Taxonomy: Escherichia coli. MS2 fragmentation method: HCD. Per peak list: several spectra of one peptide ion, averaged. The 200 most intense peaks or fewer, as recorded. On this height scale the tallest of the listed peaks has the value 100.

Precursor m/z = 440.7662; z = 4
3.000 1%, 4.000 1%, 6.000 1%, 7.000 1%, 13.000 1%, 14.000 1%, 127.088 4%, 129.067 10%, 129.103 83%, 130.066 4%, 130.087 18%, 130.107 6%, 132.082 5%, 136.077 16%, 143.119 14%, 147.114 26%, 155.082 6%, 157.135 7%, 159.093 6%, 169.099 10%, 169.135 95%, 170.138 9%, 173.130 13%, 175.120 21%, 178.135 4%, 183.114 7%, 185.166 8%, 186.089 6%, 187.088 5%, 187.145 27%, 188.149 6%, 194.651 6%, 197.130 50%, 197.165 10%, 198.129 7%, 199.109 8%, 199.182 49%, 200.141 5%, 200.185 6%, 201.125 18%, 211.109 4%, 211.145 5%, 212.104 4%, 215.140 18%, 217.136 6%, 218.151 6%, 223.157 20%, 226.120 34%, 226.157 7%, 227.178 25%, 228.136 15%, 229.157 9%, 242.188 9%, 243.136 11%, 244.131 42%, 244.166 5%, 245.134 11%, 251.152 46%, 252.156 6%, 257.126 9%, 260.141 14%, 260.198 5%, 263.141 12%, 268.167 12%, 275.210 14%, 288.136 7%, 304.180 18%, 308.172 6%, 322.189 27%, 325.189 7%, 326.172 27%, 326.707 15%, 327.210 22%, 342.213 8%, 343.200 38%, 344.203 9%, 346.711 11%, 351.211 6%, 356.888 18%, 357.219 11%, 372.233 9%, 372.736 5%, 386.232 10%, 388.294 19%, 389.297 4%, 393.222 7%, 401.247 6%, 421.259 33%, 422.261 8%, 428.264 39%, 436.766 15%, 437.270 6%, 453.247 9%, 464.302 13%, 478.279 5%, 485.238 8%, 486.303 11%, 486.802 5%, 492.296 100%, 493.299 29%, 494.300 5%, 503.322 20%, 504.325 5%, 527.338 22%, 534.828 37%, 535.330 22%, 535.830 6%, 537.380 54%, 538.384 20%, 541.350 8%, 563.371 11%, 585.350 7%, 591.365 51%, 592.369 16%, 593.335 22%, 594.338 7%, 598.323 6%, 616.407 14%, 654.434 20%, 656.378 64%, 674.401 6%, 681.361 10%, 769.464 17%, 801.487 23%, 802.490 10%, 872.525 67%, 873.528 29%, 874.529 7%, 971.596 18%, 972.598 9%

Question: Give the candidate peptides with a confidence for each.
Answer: HLAVAVTPVAGQLDLKK, 99%

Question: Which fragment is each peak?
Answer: 147.114 (y1), 275.210 (y2), 388.294 (y3), 194.651 (y3++), 503.322 (y4), 616.407 (y5), 801.487 (y7), 401.247 (y7++), 872.525 (y8), 436.766 (y8++), 971.596 (y9), 486.303 (y9++), 534.828 (y10++), 356.888 (y10+++), 585.350 (y11++), 251.152 (b2), 322.189 (b3), 421.259 (b4), 492.296 (b5), 591.365 (b6), 346.711 (b7++), 129.103 (y1-H2O), 130.087 (y1-NH3), 304.180 (b3-H2O), 674.401 (b7-H2O), 386.232 (b8-H2O++), 223.157 (a2), 464.302 (a5), 563.371 (a6), 228.136 (internal VAG), 257.126 (internal AGQ), 268.167 (internal PVA), 325.189 (internal PVAG), 357.219 (internal DLK), 453.247 (internal PVAGQ), 130.107 (y1-H2O M+1), 252.156 (b2 M+1), 389.297 (y3 M+1), 422.261 (b4 M+1), 437.270 (y8++ M+1), 486.802 (y9++ M+1), 493.299 (b5 M+1), 494.300 (b5 M+2), 504.325 (y4 M+1), 535.330 (y10++ M+1), 535.830 (y10++ M+2), 592.369 (b6 M+1), 802.490 (y7 M+1), 873.528 (y8 M+1), 874.529 (y8 M+2), 972.598 (y9 M+1)

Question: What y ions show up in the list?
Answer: y1, y2, y3, y4, y5, y7, y8, y9, y10 and y11.

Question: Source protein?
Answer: Cys-tRNA(Pro)/Cys-tRNA(Cys) deacylase YbaK (ybaK, P0AAR3), residues 58 to 74.